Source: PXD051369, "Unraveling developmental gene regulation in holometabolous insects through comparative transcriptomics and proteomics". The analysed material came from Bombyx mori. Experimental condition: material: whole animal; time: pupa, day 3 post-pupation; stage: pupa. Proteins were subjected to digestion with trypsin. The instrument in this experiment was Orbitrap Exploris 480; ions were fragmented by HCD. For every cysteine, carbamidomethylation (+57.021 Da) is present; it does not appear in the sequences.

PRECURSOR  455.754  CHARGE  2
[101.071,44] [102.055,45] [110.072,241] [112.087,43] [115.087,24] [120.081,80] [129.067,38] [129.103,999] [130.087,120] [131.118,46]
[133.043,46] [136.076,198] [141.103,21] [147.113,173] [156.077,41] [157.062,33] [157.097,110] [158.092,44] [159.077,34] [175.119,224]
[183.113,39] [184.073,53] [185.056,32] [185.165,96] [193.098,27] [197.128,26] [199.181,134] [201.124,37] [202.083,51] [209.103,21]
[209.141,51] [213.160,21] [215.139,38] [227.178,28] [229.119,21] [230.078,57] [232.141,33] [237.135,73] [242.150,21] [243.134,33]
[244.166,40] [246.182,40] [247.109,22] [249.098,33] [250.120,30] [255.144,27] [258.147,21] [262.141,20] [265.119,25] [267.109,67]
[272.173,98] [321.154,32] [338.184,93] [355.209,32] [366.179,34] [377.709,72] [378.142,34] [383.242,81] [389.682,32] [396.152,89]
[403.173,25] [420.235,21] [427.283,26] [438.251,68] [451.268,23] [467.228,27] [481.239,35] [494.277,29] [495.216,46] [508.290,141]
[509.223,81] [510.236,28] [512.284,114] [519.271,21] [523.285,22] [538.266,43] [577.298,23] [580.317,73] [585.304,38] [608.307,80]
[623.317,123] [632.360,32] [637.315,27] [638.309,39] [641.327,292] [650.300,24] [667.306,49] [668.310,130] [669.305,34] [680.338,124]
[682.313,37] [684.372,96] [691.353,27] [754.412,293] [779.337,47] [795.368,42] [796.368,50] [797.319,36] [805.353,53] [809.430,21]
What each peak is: y1 at 147.113, y2 at 246.182, y3 at 383.242, y4 at 512.284, y5 at 641.327, y6 at 754.412, y6(2+) at 377.709, b2 at 157.097, y1-17 at 130.087, y4-18 at 494.277, y5-18 at 623.317, a2 at 129.103, int(EHV) at 366.179, int(EEH-18) at 378.142, int(EEH) at 396.152, immonium E at 102.055, immonium H at 110.072
Possible sequences:
* GVIEEHVK, 0.99
Calculated monoisotopic mass: 909.4920 Da; Intensity explained: 42%; Bonds covered: 6 of 7; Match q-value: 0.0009; Protein: Titin-like protein (Bmtitin1, Q8T102); Residues: 76-83; Taxon: Bombyx mori